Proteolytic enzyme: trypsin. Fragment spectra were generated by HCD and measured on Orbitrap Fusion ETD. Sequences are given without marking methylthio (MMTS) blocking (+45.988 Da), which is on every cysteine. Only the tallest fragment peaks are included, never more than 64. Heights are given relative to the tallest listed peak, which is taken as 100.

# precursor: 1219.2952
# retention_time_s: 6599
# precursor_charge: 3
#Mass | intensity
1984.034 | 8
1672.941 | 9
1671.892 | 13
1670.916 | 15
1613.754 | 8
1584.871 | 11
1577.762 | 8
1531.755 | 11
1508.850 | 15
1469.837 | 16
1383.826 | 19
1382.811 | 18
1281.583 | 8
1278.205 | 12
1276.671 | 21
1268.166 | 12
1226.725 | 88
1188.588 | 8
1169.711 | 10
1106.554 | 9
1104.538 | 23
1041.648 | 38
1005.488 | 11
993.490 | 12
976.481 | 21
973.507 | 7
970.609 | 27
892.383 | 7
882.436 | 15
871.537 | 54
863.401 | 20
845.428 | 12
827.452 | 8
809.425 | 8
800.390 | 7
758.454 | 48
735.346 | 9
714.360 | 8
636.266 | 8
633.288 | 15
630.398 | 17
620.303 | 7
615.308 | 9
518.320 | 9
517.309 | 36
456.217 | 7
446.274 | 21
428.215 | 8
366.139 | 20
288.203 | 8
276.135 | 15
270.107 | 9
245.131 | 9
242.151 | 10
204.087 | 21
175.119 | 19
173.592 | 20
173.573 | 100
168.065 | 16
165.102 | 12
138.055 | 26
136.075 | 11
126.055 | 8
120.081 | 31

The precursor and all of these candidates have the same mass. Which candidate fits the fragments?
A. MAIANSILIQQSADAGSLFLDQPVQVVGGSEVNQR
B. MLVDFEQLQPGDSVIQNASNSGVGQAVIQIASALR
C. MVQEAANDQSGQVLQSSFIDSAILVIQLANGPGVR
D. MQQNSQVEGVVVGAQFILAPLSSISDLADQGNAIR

Final answer: B, MLVDFEQLQPGDSVIQNASNSGVGQAVIQIASALR. Ion matches (b and y): 1 for A, 21 for B, 1 for C and 3 for D.

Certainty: 99%
Peak labels:
175.119: y1
288.203: y2
446.274: y4
517.309: y5
630.398: y6
758.454: y7
871.537: y8
970.609: y9
1041.648: y10
1169.711: y11
1226.725: y12
1382.811: y14
1469.837: y15
1670.916: y17
1984.034: y20
1276.671: y26++
245.131: b2
735.346: b6
863.401: b7
976.481: b8
1104.538: b9
827.452: y17-NH3++
1268.166: y26-NH3++
242.151: QL internal
270.107: PGD internal
120.081: imm(F)
1383.826: y14 M+1